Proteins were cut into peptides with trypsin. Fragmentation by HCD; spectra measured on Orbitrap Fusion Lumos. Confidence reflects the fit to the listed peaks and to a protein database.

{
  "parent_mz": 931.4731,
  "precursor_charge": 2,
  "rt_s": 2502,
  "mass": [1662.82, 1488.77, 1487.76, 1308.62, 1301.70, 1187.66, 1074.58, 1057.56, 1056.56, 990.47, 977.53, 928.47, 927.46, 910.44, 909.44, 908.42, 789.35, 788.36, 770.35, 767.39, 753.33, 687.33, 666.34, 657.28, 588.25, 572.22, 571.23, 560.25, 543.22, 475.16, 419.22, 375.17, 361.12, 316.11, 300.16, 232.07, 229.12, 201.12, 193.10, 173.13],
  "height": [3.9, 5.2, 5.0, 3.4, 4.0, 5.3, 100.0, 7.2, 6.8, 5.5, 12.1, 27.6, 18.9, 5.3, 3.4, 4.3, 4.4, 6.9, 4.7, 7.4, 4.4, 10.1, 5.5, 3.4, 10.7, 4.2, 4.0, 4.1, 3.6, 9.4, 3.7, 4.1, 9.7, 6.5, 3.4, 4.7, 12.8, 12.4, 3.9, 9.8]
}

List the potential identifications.
TVC[+71.0371]GENLPPLTYDQLK
ID confidence: 0.90

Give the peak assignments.
1074.58 (y9); 201.12 (b2); 977.53 (y8); 687.33 (internal PPLTYD); 173.13 (a2); 361.12 (internal C[+71.0371]GE); 475.16 (internal C[+71.0371]GEN); 767.39 (y6); 1057.56 (y9-NH3); 788.36 (b7); 1056.56 (y9-H2O); 666.34 (y5); 1187.66 (y10); 1488.77 (y13 M+1); 1487.76 (y13); 770.35 (b7-H2O); 232.07 (internal C[+71.0371]G); 375.17 (b3); 1301.70 (y11); 543.22 (b5-H2O)

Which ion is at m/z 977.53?
The ion observed at m/z 977.53 is y8. It represents the last 8 residues (PLTYDQLK), charge 1+.